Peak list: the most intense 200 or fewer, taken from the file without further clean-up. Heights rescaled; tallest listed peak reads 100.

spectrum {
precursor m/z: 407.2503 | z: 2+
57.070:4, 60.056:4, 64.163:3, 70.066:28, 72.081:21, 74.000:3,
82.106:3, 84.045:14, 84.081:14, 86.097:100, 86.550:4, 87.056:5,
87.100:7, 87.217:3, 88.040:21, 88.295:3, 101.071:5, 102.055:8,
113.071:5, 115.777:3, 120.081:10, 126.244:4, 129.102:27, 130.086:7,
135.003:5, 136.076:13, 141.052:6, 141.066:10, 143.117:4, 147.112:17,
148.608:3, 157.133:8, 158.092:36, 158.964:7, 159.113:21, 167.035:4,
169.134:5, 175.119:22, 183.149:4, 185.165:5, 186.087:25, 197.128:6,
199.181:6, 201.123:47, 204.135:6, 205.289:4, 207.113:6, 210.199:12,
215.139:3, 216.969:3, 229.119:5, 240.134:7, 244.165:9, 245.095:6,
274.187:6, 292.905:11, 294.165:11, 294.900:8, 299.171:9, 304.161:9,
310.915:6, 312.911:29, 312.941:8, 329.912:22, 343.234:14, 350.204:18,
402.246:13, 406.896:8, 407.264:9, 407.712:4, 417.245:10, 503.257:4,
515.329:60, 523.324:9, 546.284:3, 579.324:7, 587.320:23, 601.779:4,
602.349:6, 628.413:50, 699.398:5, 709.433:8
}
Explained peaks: 175.119 y1, 274.187 y2, 402.246 y3, 515.329 y4, 628.413 y5, 186.087 b2, 299.171 b3, 87.056 a1, 158.092 a2, 72.081 imm(V), 84.045 imm(Q-17), 86.097 imm(L/I), 101.071 imm(Q), 87.100 imm(L/I) isotope
Candidate sequences:
#1 NAILQVR	firm, 99%
Calculated monoisotopic mass: 812.4868 Da
Precursor error: -1.0 ppm
Matched intensity: 38%
Bonds covered: 5 of 6
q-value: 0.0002
Protein match: Cation diffusion facilitator family transporter (czcD, A0A060HN20)
Taxon: Nitrososphaera viennensis
Neutral mass: 812.486 Da

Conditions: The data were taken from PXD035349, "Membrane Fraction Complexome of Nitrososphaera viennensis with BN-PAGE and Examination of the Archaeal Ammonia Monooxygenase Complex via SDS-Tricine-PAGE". The sample analysed here came from Nitrososphaera viennensis EN76. The study characterises the membrane protein complexes of the ammonia-oxidizing archaeon Nitrososphaera viennensis to determine the subunit composition of the ammonia monooxygenase (AMO) complex. Membrane proteins from bioreactor-grown cells were separated by blue native PAGE, and gel bands were analysed by proteomics. The main AMO band was further resolved by SDS-Tricine-PAGE, and an AmoC band was digested with trypsin, chymotrypsin or GluC to distinguish AmoC homologs. Conditions of this sample: strain: EN76; material: membrane fraction; medium: freshwater medium with ammonium chloride and pyruvate; setting: continuous bioreactor culture; extract: n-dodecyl-beta-D-maltoside solubilised membrane proteins, gel bands. The proteins had been digested by trypsin. The experiment used Q Exactive HF as its mass spectrometer. Processing: isotope clusters collapsed and converted to charge 1; other peaks left as measured.